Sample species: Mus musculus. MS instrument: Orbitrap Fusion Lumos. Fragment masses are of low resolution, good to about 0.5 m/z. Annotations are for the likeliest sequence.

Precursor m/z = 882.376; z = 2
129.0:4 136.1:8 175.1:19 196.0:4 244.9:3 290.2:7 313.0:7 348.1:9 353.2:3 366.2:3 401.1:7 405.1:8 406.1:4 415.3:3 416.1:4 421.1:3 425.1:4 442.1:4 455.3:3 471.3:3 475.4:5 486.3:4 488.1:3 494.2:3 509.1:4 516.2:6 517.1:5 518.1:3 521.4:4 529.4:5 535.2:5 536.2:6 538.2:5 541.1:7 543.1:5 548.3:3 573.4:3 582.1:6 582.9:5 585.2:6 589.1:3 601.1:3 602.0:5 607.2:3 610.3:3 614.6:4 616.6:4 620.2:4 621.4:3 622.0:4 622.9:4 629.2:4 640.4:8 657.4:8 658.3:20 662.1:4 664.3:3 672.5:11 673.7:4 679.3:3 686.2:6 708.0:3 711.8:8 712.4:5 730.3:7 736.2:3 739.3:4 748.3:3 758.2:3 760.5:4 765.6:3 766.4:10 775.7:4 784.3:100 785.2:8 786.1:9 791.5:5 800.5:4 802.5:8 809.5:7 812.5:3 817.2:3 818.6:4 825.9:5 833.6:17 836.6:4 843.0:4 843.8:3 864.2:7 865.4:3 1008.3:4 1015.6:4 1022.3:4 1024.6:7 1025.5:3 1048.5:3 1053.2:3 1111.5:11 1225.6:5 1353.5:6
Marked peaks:
m/z 175.1: y1
m/z 405.1: y7++ or b7-H2O++
m/z 486.3: y4
m/z 672.5: y6
m/z 673.7: y6 iso1
m/z 711.8: y13-H3PO4++
m/z 791.5: y7-H2O
m/z 833.6: prec-H3PO4++
m/z 1024.6: y9
m/z 1025.5: y9 iso1
m/z 1111.5: y10
m/z 1225.6: y11
Matches: {"KDS[Phospho]QNSSQHSVSSHR": 0.95}
Molecular formula: C65H107N26O30P; Monoisotopic mass: 1762.7384 Da; Share of listed intensity explained: 17%; Organism: Mus musculus; Precursor neutral mass: 1762.737 Da